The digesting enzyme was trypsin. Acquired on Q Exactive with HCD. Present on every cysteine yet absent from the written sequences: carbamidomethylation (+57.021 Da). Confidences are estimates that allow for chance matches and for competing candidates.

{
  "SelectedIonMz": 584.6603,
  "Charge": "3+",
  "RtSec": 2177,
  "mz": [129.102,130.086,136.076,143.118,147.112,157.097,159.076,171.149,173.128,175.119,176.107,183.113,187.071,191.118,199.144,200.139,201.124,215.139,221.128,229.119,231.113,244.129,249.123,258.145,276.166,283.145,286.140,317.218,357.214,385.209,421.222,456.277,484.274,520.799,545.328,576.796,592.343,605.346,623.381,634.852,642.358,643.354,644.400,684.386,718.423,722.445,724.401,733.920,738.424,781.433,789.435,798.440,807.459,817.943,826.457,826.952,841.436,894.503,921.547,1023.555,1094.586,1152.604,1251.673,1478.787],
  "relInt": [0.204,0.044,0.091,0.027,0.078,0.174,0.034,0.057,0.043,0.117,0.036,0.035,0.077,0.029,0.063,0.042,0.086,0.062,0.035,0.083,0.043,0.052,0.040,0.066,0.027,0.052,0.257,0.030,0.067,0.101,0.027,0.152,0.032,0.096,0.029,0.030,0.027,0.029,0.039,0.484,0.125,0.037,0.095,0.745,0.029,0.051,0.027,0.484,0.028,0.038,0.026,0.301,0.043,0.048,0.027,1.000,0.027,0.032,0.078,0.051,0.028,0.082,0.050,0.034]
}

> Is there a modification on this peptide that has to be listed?
Nope.

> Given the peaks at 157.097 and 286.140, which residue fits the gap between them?
Delta = 129.043; match: glutamate (E) (residue mass 129.043).

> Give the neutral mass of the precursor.
From (m/z − 1.00728) × 3 we get 1750.959 Da.

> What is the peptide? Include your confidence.
VGEVVVEELRPIQER
Est. probability: 99%
Other candidates: none close

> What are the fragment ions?
129.10 a2
157.10 b2
159.08 int. GE-CO
171.15 int. VV-CO
175.12 y1
187.07 int. GE
199.14 int. VV
201.12 int. EV-CO
229.12 int. EV
258.15 a3
286.14 b3
357.21 a4
385.21 b4
456.28 y7 2+
484.27 b5
520.80 y8 2+
634.85 y10 2+
642.36 y5
684.39 y11 2+
733.92 y12 2+
781.43 y6-NH3
789.44 b14 2+
798.44 y13 2+
817.94 y14-H2O 2+
826.95 y14 2+
841.44 b8
1023.56 y8-NH3
1152.60 y9-NH3
1251.67 y10-NH3

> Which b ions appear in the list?
b2, b3, b4, b5, b8 and b14.

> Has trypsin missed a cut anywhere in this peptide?
The peptide contains none.

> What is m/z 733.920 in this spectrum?
The signal at m/z 733.920 is annotated y12 2+: the last 12 residues (VVVEELRPIQER), charge 2+.

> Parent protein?
Tryptophan--tRNA ligase (trpS, B0MA28, Anaerostipes caccae), residues 291 to 305.